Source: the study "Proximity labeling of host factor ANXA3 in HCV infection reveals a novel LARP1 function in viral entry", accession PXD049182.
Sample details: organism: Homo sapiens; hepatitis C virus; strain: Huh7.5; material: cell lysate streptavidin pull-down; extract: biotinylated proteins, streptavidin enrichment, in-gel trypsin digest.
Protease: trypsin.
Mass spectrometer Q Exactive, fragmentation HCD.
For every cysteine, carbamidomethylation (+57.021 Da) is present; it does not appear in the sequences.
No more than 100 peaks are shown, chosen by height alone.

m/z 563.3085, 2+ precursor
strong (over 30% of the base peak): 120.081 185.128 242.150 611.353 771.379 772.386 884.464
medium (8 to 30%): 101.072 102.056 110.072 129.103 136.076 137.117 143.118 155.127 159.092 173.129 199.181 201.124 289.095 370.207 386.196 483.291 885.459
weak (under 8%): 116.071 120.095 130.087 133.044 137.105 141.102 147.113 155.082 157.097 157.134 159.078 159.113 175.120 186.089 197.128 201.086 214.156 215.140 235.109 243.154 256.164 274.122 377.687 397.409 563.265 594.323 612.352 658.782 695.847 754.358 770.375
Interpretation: AGIICQLNAR(+10.01) [secure]
Mods: a heavy SILAC label on R10
Calculated monoisotopic mass: 1124.6000 Da
Precursor mass error: +2.2 ppm
Protein match: DNA replication licensing factor MCM4 (MCM4, P33991)
Position in protein: 601-610
Measured neutral mass: 1124.602 Da
Stretches of unproven order: A1-I3
Annotation:
a2: 101.072
imm C(cam): 133.044
y1: 185.128
NA internal: 186.089
a3: 214.156
b3: 242.150
b3 isotope: 243.154
y2: 256.164
IC internal: 274.122
CQ internal: 289.095
y3: 370.207
y6 2+: 386.196
y4: 483.291
y5-NH3: 594.323
y5: 611.353
y5 isotope: 612.352
y6-NH3: 754.358
y6: 771.379
y6 isotope: 772.386
y7: 884.464